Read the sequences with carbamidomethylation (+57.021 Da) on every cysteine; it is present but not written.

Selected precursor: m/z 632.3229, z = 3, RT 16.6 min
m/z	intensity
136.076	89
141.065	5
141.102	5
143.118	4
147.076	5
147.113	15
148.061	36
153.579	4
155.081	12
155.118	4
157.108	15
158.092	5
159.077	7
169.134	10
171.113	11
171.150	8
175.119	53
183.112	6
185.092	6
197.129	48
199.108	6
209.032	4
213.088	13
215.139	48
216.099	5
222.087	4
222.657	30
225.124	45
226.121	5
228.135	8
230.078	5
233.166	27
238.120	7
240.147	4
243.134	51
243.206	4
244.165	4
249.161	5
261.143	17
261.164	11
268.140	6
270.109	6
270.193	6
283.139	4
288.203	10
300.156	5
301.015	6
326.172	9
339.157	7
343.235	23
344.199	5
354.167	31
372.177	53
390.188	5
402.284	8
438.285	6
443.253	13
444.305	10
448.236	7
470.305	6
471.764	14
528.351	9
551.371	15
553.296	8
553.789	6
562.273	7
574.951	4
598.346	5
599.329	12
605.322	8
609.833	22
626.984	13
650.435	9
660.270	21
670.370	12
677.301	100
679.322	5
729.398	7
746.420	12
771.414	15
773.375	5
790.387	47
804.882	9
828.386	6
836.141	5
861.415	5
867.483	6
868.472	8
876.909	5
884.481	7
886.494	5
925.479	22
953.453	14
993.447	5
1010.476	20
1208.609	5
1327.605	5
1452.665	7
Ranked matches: {"RQYNDLYGPTAGDRIR": "confident, 99%"}
Modifications: none
Formula: C81H127N27O26
Monoisotopic mass: 1893.9446 Da
Error: +1.2 ppm
Share of listed intensity explained: 46%
Source protein: Urease subunit alpha (ureC, A0A0K2G9Q9)
Protein's organism: Nitrospira moscoviensis
Annotation:
175.119  y1
288.203  y2
444.305  y3
222.657  y3²⁺
344.199  y6²⁺
443.253  y8²⁺
471.764  y9²⁺
553.296  y10²⁺
609.833  y11²⁺
448.236  b3
562.273  b4
677.301  b5
339.157  b5²⁺
790.387  b6
953.453  b7
1010.476  b8
157.108  y1-H2O
158.092  y1-NH3
598.346  y5-H2O
599.329  y5-NH3
670.370  y6-NH3
771.414  y7-NH3
867.483  y8-H2O
868.472  y8-NH3
925.479  y9-NH3
861.415  y15-NH3²⁺
268.140  b2-NH3
660.270  b5-NH3
993.447  b8-NH3
155.081  internal GP
171.113  internal PT-CO
199.108  internal PT
230.078  internal ND
136.076  Y immonium
Apparently also in the isolation window: RIPALVQGDTVQTDKVR (3+, m/z 632.69): b2 270.193, y3 402.284, b4 438.285, b5 551.371, b6 650.435, y6 746.420

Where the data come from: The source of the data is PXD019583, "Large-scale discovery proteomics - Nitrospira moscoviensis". Origin (species): Nitrospira moscoviensis. Conditions of this sample: strain: M-1; genome: NZ_CP011801.1; material: cells; medium: NOB mineral salts medium with nitrite; setting: membrane bioreactor, steady state; extract: membrane protein fraction (DDM solubilised). The protein sample was treated with trypsin for digestion. The peptides were measured on Q Exactive.